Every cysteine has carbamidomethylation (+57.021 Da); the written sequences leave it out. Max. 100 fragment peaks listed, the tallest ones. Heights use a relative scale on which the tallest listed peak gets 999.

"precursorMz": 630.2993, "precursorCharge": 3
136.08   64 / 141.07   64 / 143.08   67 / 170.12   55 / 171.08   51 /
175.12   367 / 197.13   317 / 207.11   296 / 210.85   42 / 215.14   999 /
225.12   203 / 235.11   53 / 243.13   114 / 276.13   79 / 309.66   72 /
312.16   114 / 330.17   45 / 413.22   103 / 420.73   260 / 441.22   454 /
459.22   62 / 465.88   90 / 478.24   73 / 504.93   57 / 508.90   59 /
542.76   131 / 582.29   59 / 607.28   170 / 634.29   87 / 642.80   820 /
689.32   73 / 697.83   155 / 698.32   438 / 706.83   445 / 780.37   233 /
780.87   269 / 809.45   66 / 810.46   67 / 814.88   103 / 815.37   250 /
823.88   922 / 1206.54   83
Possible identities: {"ELSFQAEEDRKN(deam)HER": "90%"}
Molecular formula: C78H121N25O30
Explained intensity: 84%
Bond coverage: 10 of 14
Marked peaks: y1 175.12, y3 441.22, y6++ 420.73, y7++ 478.24, y8++ 542.76, y9++ 607.28, y10++ 642.80, y11++ 706.83, y12++ 780.37, y13++ 823.88, b2 243.13, b3 330.17, y10-NH3++ 634.29, y11-H2O++ 697.83, y11-NH3++ 698.32, y13-H2O++ 814.88, y13-NH3++ 815.37, b2-H2O 225.12, b3-H2O 312.16, b4-H2O 459.22, a2 215.14, int. SF-CO 207.11, int. SF 235.11, int. FQ 276.13, y12++ isotope 780.87

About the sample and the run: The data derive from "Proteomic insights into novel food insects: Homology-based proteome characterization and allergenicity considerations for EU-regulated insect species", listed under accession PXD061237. Six edible insect species were profiled by nanoflow LC-MS/MS to build homology-based protein databases and detect allergens. The design compares species rather than treatments. Conditions of this sample: material: dried whole insect powder. Proteolytic enzyme: trypsin. The measurements were made on Q Exactive HF.